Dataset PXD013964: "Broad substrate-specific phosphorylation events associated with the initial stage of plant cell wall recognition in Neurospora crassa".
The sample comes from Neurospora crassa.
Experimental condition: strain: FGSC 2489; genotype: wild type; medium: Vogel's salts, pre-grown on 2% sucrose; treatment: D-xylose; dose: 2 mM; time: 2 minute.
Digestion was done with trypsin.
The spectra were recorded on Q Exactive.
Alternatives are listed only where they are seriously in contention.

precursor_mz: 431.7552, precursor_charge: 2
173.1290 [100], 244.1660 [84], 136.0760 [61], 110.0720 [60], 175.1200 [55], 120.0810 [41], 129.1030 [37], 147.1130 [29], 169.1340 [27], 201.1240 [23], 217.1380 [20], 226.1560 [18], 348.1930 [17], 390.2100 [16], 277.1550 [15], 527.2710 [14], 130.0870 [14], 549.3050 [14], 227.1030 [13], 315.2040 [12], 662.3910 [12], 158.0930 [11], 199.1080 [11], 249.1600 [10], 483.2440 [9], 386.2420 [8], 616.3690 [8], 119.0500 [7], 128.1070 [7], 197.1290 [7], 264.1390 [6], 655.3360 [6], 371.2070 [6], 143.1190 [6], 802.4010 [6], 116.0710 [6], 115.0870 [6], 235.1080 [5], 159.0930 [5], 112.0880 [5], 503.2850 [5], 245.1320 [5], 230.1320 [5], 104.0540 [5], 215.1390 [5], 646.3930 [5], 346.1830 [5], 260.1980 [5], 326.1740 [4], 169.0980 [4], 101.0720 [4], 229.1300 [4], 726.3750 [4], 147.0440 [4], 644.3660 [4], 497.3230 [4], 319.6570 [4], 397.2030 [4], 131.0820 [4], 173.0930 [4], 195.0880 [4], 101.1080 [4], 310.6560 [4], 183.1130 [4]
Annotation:
- 147.1130: y(1)
- 244.1660: y(2)
- 315.2040: y(3)
- 386.2420: y(4)
- 549.3050: y(5)
- 662.3910: y(6)
- 201.1240: b(2)
- 129.1030: y(1)-H2O
- 130.0870: y(1)-NH3
- 226.1560: y(2)-H2O
- 183.1130: b(2)-H2O
- 173.1290: a(2)
- 348.1930: int. IYA
- 101.1080: imm K
- 136.0760: imm Y
Suggested sequence: SIIYAAPK, 0.99
Modifications: none | Calculated mass: 861.4960 Da | Precursor mass error: -0.2 ppm | Share of listed intensity explained: 48% | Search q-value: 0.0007 | Source protein: DUF292 domain-containing protein (NCU07991, Q7SAP9) | Residues: 102-109 | Species: Neurospora crassa | Stretches of unproven order: S1-I2